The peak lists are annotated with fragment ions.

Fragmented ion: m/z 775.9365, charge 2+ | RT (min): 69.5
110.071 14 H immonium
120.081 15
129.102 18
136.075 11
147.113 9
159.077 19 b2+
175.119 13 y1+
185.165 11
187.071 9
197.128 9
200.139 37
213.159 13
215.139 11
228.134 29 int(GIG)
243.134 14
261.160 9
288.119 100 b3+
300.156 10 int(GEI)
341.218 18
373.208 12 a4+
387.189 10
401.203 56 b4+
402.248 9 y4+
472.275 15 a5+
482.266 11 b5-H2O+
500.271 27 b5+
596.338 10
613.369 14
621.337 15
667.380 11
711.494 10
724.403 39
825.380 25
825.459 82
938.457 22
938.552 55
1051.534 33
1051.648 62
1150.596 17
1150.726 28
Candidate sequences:
1. TGEIVLITGAGHGIGR - 0.90
PTMs: none
Elemental formula: C67H115N21O21
Bonds covered: 6 of 15
Species: Homo sapiens
Observed mass: 1549.858 Da
Order not fixed by the main ion series: T1-G2, L6-H12, G13-G15

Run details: The specimen is from Homo sapiens. Experimental condition: clinical group: histologically normal; time: adult; material: adrenal gland; extract: SDS-PAGE gel protein fractionation; method: gel fractionation, LTQ Orbitrap Elite; fraction: 18. The experiment used HCD for fragmentation.